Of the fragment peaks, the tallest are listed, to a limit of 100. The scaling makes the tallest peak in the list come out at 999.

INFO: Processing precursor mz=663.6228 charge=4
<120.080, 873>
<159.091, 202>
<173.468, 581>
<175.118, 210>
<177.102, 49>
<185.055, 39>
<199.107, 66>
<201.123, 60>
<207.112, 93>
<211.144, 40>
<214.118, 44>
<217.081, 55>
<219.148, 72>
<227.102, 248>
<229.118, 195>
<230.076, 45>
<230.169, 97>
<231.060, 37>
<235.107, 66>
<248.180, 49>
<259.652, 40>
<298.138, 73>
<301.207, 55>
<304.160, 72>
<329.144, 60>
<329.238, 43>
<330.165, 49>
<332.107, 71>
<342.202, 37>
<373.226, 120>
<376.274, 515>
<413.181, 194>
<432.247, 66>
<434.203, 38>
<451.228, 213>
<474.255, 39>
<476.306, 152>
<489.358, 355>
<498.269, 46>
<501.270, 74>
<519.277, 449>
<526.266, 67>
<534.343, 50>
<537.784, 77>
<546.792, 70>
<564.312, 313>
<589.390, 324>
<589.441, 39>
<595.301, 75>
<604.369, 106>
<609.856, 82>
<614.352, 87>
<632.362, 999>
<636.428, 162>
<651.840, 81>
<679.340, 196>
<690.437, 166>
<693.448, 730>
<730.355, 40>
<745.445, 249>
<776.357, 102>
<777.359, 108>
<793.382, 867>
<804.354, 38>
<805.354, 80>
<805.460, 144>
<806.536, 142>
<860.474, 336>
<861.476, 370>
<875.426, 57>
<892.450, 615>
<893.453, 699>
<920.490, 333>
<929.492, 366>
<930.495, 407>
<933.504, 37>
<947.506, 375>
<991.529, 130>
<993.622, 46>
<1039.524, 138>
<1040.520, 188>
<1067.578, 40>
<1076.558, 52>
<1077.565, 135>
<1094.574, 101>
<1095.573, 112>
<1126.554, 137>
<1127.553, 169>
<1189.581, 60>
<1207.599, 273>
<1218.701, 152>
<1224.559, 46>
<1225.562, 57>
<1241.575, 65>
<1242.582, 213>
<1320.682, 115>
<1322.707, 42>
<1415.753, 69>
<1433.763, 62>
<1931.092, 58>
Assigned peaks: 120.080 imm F | 693.448 y4+ | 376.274 y1+ | 489.358 y2+ | 920.490 b6+ | 589.390 b3+ | 1207.599 b9+ | 159.091 imm W | 413.181 internal PEW | 690.437 b4+ | 636.428 y3+ | 476.306 b2+ | 1218.701 y8+ | 805.460 b5+ | 806.536 y5+ | 991.529 b7+ | 1320.682 b10+ | 230.169 intact tag | 609.856 y8++ | 332.107 internal TDD | 1415.753 b11-H2O+ | 526.266 internal IPEW | 1433.763 b11+ | 1189.581 b9-H2O+ | 330.165 internal ITD | 329.238 b1+ | 730.355 internal PEWLGF | 342.202 internal DLI
Candidates, best first: {"(+229.16)-VFITDDATDLIPEWLGFIK(+229.16)": 0.99}
Modified residues: a TMT 6/10/11-plex tag on the N-terminus and a TMT 6/10/11-plex tag on K19
Calculated mass: 2650.4664 Da
Error: -1.6 ppm
Precursor neutral mass: 2650.462 Da
Order taken from the database: T8-D9, P12-W14

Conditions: Derived from Thermochaetoides thermophila. Sample details: strain: CGMCC 3.17990; material: mycelium; medium: CCM medium; time: 3 days growth; temperature: 30, 50 and 55 °C mixed in one TMT set; fraction: 11. The digest was prepared with trypsin. The fragmentation method was HCD, and the measurements were made on Q Exactive Plus.